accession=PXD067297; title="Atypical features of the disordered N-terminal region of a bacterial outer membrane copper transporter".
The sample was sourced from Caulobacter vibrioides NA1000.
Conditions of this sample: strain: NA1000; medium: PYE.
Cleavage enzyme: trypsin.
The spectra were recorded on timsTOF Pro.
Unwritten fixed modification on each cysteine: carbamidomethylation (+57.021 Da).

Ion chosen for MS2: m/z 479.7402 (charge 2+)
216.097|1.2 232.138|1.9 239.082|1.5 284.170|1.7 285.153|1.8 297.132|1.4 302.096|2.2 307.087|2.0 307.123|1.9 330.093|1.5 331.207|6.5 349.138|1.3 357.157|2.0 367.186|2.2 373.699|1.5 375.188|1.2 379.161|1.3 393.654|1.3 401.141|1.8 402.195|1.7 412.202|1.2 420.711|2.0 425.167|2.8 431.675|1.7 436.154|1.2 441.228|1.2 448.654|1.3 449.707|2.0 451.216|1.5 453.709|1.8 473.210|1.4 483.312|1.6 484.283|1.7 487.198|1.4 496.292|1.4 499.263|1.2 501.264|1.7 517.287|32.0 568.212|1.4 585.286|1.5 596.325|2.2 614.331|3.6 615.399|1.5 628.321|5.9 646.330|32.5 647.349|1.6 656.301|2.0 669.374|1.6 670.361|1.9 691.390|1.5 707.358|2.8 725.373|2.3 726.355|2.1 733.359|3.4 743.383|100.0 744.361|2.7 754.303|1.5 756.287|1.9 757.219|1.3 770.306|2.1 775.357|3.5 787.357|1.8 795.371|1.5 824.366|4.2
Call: TNPEWVGR
How sure: firm
Also possible: none in contention
Formula: C42H63N13O13; Theoretical neutral mass: 957.4668 Da; Precursor mass error: -1.0 ppm; Matched intensity: 66%; Bonds covered: 5 of 7; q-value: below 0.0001; Organism: Caulobacter vibrioides; Measured neutral mass: 957.466 Da; Order not fixed by the main ion series: T1-N2, G7-R8
Labelled peaks:
y2 232.138
y3 331.207
y4 517.287
y5 646.330
y6 743.383
b2 216.097
y5-H2O 628.321
y6-H2O 725.373
y6-NH3 726.355
b4-NH3 425.167
a3 285.153